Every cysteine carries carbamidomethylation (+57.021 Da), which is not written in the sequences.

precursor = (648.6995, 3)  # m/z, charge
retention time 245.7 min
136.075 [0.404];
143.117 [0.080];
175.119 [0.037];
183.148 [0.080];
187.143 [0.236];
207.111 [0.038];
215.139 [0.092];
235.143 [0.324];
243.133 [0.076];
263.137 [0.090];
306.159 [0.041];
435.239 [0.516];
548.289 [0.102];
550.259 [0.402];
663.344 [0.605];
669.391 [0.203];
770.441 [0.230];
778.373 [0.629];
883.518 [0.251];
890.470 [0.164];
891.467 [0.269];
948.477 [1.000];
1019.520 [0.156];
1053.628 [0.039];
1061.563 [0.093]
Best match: TLKQGLELLGLETLERM
Reliability: very high
Modified residues: none | Elemental formula: C85H150N22O27S | Intensity explained: 50% | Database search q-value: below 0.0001 | Precursor neutral mass: 1943.077 Da | Residues whose order the peaks leave open: T1-L2, K3-E7, E12-T13, L14-E15, R16-M17
Labelled peaks: 306.159 y2; 548.289 y4; 778.373 y6; 891.467 y7; 948.477 y8; 1061.563 y9; 215.139 b2; 770.441 b7; 883.518 b8; 1053.628 b10; 187.143 a2; 243.133 int. LE

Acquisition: The analysed material came from Pseudomonas putida KT2440. The sample: strain: PaW85 (KT2440 isogenic); material: whole cells; genotype: rluA deletion; medium: M9 glucose + casamino acids; time: mid-log phase. Proteins were cut into peptides with trypsin. Note that the instrument was LTQ Orbitrap XL.